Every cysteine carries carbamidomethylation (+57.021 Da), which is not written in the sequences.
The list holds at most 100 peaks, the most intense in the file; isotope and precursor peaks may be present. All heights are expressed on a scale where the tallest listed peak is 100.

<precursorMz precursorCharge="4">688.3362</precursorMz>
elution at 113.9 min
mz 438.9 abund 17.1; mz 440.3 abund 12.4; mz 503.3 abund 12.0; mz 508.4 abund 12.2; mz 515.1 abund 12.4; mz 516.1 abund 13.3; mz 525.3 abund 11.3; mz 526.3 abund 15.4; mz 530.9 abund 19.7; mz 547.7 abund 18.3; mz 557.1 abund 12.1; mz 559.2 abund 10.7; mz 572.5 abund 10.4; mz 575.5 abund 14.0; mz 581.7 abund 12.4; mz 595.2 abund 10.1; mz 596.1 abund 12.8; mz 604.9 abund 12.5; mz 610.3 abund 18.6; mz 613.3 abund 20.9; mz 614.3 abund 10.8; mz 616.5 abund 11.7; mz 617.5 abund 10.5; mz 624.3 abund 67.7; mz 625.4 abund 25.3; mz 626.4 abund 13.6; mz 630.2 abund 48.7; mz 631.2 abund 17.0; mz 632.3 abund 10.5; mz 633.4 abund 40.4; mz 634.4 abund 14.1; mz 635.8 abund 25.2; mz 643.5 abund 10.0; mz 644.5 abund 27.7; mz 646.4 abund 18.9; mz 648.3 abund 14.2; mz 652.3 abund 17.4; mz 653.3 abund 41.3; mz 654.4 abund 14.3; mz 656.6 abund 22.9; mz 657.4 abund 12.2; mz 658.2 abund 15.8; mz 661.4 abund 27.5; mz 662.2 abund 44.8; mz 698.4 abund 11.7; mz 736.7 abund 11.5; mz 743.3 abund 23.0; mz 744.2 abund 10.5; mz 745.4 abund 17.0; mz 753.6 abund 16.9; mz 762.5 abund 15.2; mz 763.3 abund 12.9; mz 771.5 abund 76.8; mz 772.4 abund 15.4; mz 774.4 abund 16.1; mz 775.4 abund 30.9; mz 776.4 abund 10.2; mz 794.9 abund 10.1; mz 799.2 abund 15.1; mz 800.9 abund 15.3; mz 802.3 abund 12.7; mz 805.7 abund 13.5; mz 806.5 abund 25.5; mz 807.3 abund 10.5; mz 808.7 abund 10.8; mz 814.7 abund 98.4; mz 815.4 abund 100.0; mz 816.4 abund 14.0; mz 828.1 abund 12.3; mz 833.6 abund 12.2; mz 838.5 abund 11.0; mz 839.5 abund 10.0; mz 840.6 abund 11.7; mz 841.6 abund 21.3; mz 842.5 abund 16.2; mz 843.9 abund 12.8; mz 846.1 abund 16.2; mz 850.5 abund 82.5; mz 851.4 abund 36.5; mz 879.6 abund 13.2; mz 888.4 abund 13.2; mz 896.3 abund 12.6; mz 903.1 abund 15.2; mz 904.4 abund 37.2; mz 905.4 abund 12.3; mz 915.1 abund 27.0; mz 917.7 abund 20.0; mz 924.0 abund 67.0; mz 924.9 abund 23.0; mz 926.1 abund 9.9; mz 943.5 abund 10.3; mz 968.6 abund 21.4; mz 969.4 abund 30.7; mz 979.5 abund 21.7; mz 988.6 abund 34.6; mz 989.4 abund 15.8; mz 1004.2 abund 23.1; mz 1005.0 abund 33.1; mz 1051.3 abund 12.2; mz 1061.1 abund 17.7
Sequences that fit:
1. SK(+8.01)GYAFIEFASFEDAK(+8.01)EALNSCNK(+8.01) - secure, 99%
Modified residues: a heavy SILAC label on K2, a heavy SILAC label on K16 and a heavy SILAC label on K24
Chemical formula: C103[13C]18H180N24[15N]6O40S
Mass error: +1.3 ppm
Bonds covered: 14 of 23
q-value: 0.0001
Protein match: Nucleolin (NCL, P19338)
Position in protein: 522-545
Taxon: Homo sapiens
Stretches of unproven order: S1-A5, F12-E13, A15-K16, S21-K24
Ions assigned: 515.1 b5, 516.1 y4, 630.2 y5, 631.2 y5 M+1, 633.4 y11²⁺, 662.2 b6, 743.3 y6, 744.2 y6 M+1, 771.5 y13²⁺, 775.4 b7, 776.4 b7 M+1, 800.9 b14²⁺, 814.7 y14²⁺, 850.5 y15²⁺, 904.4 b8 or b16²⁺, 924.0 y16²⁺, 943.5 y8, 969.4 b17²⁺, 988.6 y17²⁺, 1061.1 b19²⁺

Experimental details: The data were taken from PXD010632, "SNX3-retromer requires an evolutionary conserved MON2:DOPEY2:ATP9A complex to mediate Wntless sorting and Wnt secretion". The sample under study is from Homo sapiens. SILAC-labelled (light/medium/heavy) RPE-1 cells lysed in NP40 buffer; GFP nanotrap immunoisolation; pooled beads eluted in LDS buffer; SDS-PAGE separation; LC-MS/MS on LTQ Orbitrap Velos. Digest: trypsin. Acquired on LTQ Orbitrap Velos with CID. The fragment scans are low resolution (about ±0.5 m/z).